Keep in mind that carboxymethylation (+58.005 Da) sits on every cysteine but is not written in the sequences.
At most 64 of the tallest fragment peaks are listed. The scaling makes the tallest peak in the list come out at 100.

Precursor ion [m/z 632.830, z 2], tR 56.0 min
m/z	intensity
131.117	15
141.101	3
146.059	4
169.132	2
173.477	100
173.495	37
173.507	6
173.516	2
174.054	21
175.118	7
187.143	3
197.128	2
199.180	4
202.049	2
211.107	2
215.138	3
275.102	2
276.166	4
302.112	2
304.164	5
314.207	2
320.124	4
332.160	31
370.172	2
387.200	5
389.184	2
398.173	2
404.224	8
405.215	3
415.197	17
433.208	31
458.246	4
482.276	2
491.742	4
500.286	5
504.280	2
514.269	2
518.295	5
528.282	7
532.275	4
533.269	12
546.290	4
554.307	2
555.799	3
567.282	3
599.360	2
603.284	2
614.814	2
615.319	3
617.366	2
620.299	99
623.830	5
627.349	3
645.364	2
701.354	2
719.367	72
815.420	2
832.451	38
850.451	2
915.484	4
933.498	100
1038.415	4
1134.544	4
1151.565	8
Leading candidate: LW[Dioxidation]TLVSEQTR (0.90)
Modified residues: dioxidation on W2
Molecular formula: C55H89N15O19
Monoisotopic mass: 1263.6459 Da
Share of listed intensity explained: 68%
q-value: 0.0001
Measured neutral mass: 1263.645 Da
Identified fragments: {"y1+": 175.118, "y2+": 276.166, "y3+": 404.224, "y4+": 533.269, "y5+": 620.299, "y6+": 719.367, "y7+": 832.451, "y8+": 933.498, "y9+": 1151.565, "b2+": 332.160, "b3+": 433.208, "b4+": 546.290, "b5+": 645.364, "y3-NH3+": 387.200, "y6-H2O+": 701.354, "y7-NH3+": 815.420, "y8-H2O+": 915.484, "y8-H2O++": 458.246, "y9-NH3+": 1134.544, "y9-H2O++": 567.282, "b3-H2O+": 415.197, "b4-H2O+": 528.282, "b5-H2O+": 627.349, "a2+": 304.164, "a3+": 405.215, "a4+": 518.295, "a5+": 617.366, "p-H2O++": 623.830, "int TL-CO": 187.143, "int TL-H2O": 197.128, "int TL": 215.138, "int W[Dioxidation]T-H2O": 302.112, "int TLV": 314.207, "int W[Dioxidation]T": 320.124, "int W[Dioxidation]TLV": 532.275}

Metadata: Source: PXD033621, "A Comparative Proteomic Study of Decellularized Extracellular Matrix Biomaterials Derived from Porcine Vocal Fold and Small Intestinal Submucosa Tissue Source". The specimen is from Sus scrofa. Recorded for this sample: material: small intestinal submucosa; treatment: decellularized (commercial). Proteins were digested with trypsin. MS/MS acquired on Orbitrap Fusion.